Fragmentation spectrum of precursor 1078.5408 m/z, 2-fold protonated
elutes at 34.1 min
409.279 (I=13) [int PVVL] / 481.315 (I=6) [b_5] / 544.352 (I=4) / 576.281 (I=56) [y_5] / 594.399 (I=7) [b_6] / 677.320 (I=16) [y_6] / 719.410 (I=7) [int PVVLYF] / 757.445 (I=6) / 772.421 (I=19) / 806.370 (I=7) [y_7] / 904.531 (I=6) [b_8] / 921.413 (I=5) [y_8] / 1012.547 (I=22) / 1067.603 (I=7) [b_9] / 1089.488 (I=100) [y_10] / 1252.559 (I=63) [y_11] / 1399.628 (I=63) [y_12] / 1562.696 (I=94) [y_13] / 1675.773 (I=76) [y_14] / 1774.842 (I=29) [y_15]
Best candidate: GKPVVLYFYPADETPGC(+71.04)TK (0.70)
Measured neutral mass: 2155.067 Da

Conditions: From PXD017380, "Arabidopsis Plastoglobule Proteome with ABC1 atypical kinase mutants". Biological source: Arabidopsis thaliana. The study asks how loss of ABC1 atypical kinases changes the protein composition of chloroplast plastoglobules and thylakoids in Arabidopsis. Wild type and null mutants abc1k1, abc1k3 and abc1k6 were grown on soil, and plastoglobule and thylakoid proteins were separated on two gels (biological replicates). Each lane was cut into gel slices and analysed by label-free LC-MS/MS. Conditions of this sample: strain: Col-0; time: 2.5 weeks growth; medium: soil, 16 hour photoperiod. Digestion: trypsin. Spectra were acquired on Q Exactive.